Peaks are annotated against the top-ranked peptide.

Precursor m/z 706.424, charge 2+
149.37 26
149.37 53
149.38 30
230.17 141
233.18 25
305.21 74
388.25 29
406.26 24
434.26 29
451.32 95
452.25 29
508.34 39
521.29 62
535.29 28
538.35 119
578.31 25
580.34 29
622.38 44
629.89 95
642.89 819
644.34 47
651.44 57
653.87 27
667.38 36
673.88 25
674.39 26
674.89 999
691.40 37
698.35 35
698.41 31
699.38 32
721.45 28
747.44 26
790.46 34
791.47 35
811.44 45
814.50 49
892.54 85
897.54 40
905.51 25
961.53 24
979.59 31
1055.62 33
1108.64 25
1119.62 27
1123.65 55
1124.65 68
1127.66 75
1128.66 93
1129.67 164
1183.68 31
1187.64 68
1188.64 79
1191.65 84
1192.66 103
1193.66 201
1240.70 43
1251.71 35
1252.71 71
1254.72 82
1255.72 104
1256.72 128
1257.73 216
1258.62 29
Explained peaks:
- y(1), 451.32
- intact tag, 305.21
- y(3), 622.38
- y(2), 508.34
- b(4), 691.40
- b(5), 790.46
- b(1), 434.26
- y(4), 721.45
- b(3), 578.31
- a(1), 406.26
- b(7), 961.53
Candidate peptides:
1. [TMTpro]-EGSLVNGK[TMTpro] [fairly confident]
PTMs: a TMTpro tag on the N-terminus and a TMTpro tag on K8
Calculated mass: 1410.8328 Da
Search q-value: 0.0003
Species: Homo sapiens
Observed mass: 1410.833 Da
Order not shown by the fragments: G2-S3

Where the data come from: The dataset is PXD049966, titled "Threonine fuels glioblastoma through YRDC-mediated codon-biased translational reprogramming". The biological source of the sample is Homo sapiens. The sample was digested using trypsin. Run on Orbitrap Fusion Lumos, fragmented with HCD.